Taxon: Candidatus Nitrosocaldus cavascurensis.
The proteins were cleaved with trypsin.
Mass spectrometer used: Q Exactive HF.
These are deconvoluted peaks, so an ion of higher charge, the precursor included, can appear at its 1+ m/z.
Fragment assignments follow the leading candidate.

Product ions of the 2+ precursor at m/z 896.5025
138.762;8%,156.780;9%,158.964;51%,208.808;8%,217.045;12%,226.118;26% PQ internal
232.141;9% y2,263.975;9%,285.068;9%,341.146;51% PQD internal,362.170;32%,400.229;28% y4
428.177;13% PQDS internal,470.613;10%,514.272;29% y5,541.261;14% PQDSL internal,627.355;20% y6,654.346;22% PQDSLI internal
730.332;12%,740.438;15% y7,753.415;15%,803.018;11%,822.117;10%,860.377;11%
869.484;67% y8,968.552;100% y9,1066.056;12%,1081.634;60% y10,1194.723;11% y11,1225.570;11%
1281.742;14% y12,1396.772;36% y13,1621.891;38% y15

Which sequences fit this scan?
  GIPQDSLIVEIINPAGR - 99%

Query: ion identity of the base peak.
m/z: 968.552 | Ion: y9 | Description: the last 9 residues (VEIINPAGR), charge 1+